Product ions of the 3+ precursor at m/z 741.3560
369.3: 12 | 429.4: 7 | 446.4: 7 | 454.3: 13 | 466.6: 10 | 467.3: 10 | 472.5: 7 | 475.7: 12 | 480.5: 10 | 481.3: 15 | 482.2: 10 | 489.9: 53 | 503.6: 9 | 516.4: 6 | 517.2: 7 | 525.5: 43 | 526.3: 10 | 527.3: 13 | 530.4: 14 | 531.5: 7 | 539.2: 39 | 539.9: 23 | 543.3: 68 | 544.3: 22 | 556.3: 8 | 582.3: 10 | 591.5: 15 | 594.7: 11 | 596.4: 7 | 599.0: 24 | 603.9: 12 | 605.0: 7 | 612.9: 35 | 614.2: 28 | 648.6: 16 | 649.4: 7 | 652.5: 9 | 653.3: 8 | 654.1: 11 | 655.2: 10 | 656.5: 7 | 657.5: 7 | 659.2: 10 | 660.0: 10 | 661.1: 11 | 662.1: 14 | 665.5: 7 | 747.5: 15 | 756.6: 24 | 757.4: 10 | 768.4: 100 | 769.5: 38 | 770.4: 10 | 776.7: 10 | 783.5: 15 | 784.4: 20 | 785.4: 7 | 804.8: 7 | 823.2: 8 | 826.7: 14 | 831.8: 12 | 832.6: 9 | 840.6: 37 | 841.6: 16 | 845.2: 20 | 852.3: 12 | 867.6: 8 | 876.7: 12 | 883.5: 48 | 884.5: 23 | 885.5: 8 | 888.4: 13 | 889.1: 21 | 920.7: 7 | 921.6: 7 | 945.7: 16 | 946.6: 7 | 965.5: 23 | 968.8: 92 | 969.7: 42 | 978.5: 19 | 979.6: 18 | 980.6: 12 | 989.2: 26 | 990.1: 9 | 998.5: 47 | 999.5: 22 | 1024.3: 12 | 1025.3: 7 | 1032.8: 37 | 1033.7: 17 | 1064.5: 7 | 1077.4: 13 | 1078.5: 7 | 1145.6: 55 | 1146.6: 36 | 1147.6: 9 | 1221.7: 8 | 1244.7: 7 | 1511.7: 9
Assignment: ASSSNSHLGHVFDDGPAPTGLR
Est. probability: 99%
Formula: C94H144N30O33
Theoretical neutral mass: 2221.0512 Da
Precursor mass error: -2.3 ppm
Matched intensity: 52%
Backbone bonds with an ion: 16 of 21
Protein: Peptide methionine sulfoxide reductase MsrB (msrB, Q6MPT4)
Taxon: Bdellovibrio bacteriovorus
Measured neutral mass: 2221.046 Da
Order taken from the database: A1-S2, G9-H10, T19-R22
Fragment matches: 446.4 y(4), 543.3 y(5), 768.4 y(8), 883.5 y(9), 998.5 y(10), 1145.6 y(11), 1244.7 y(12), 776.7 y(15)(2+), 845.2 y(16)(2+), 888.4 y(17)(2+), 945.7 y(18)(2+), 989.2 y(19)(2+), 1032.8 y(20)(2+), 784.4 b(8), 978.5 b(10), 489.9 b(10)(2+), 539.2 b(11)(2+), 612.9 b(12)(2+), 1511.7 b(15), 756.6 b(15)(2+), 804.8 b(16)(2+), 840.6 b(17)(2+), 889.1 b(18)(2+), 596.4 y(6)-H2O, 516.4 b(6)-H2O, 517.2 b(6)-NH3, 530.4 b(11)-H2O(2+), 603.9 b(12)-H2O(2+), 747.5 b(15)-H2O(2+), 544.3 y(5) iso1, 769.5 y(8) iso1, 785.4 b(8) iso1, 884.5 y(9) iso1, 999.5 y(10) iso1, 1146.6 y(11) iso1

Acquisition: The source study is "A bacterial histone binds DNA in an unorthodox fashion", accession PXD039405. Sample conditions: organism: Bdellovibrio bacteriovorus; material: cells; extract: sucrose gradient top fraction (soluble cytosolic proteins); method: LTQ Orbitrap Velos, CID, 120 min stepped gradient. Protease: trypsin. Frag. method: CID. Low-resolution MS/MS; allow 0.5 m/z on fragment masses.